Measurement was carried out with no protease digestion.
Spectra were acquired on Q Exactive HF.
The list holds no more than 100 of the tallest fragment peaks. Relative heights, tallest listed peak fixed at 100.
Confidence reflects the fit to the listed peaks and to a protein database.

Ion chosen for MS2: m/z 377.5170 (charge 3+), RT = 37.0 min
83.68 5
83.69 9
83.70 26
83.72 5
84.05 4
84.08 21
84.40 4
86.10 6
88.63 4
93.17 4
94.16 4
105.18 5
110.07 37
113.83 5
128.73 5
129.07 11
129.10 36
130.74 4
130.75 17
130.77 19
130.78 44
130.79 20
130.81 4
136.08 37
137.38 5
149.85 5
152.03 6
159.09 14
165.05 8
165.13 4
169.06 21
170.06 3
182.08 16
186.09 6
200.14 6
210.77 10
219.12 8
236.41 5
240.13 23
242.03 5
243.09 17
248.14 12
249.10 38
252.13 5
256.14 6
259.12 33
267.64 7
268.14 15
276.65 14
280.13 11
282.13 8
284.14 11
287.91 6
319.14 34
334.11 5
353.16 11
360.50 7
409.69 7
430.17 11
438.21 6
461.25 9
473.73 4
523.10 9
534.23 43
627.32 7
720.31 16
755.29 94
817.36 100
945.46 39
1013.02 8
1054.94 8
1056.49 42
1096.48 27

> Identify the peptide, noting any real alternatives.
GQKPWSQHY (prob. 99%)

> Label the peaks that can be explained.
[(84.05, "Imm-Q-NH3"), (84.08, "Imm-K-NH3"), (110.07, "Imm-H"), (136.08, "Imm-Y"), (159.09, "Imm-W"), (169.06, "b2-NH3"), (182.08, "y1"), (186.09, "b2"), (319.14, "y2"), (353.16, "int SQH"), (430.17, "y3-NH3"), (534.23, "y4"), (720.31, "y5"), (817.36, "y6"), (945.46, "y7"), (1056.49, "y8-NH3")]

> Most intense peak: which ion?
m/z: 817.36 | Ion: y6 | Description: the last 6 residues (PWSQHY), charge 1+

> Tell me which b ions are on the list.
b2.